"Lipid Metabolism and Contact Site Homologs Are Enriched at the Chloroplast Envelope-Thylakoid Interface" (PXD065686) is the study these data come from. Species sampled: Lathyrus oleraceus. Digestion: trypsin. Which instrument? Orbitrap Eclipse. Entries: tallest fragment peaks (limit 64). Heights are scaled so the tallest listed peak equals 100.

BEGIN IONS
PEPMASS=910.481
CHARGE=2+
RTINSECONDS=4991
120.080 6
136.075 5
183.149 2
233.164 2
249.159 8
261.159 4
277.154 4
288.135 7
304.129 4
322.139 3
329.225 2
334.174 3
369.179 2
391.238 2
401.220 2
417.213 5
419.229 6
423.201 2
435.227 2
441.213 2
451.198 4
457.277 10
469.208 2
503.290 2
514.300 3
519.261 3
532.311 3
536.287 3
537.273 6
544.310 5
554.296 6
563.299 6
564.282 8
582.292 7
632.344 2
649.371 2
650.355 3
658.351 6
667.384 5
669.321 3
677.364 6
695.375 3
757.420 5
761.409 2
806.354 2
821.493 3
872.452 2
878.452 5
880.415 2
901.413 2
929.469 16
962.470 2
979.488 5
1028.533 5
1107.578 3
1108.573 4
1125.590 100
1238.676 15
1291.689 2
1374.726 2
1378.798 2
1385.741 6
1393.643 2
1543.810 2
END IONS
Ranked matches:
1. LYGTFLPVGDVNSPNVK, near certain, 99%
Modifications: none
Calculated mass: 1818.9516 Da
Intensity explained: 77%
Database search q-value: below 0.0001
Protein: Copper chaperone (KIW84_074344, A0A9D4VTZ0)
Organism: Pisum sativum
Neutral mass: 1818.947 Da
Fragment matches: 120.080 is F immonium; 136.075 is Y immonium; 233.164 is internal-FL-CO; 249.159 is a2; 261.159 is internal-FL; 277.154 is b2; 304.129 is internal-YGT-H2O; 322.139 is internal-YGT; 334.174 is b3; 369.179 is internal-PVGD; 417.213 is b4-H2O; 419.229 is internal-GTFL; 435.227 is b4; 457.277 is y4; 469.208 is internal-YGTF; 544.310 is y5; 554.296 is y11-H2O^2; 563.299 is y11^2; 564.282 is b5-H2O; 582.292 is b5; 658.351 is y6; 667.384 is a6; 677.364 is b6-H2O; 695.375 is b6; 757.420 is y7; 872.452 is y8; 929.469 is y9; 1028.533 is y10; 1107.578 is y11-H2O; 1108.573 is y11-NH3; 1125.590 is y11; 1238.676 is y12; 1385.741 is y13; 1543.810 is y15